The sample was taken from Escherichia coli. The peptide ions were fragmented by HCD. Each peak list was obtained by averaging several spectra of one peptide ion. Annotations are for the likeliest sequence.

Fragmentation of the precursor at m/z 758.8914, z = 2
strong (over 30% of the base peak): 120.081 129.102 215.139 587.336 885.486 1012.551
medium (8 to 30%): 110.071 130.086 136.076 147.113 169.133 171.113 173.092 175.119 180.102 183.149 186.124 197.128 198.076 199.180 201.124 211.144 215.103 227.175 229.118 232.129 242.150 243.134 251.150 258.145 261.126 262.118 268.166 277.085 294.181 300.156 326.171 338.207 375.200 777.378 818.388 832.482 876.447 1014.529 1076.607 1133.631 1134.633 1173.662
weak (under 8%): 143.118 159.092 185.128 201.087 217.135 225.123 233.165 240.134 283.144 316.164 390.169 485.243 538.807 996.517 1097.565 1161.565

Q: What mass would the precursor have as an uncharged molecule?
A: The m/z less the proton mass (1.00728), all multiplied by 2, is 1515.768 Da.

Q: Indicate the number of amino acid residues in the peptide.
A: The peptide has 12 residues.

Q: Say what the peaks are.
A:
147.113 → y1 +K
294.181 → y2 +F
885.486 → y7
1014.529 → y8 +E
1161.565 → y9 +M[+15.9949]
243.134 → b2 +EI
129.102 → y1-H2O
130.086 → y1-NH3
996.517 → y8-H2O
1097.565 → y9-CH4SO
225.123 → b2-H2O
338.207 → b3-H2O
485.243 → b4-H2O
215.139 → a2
390.169 → int. LM[+15.9949]E
120.081 → Imm-F

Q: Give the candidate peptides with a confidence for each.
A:
- EILM[+15.9949]EPSFFLFK (0.99)

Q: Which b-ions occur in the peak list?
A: b2.

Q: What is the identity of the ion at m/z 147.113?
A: m/z 147.113 = y1; the last residue (K), charge 1+.

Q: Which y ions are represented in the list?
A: y1, y2, y7, y8 and y9.

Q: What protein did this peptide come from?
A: Putative glycosyltransferase WbbK (wbbK, P37751), residues 122 to 133.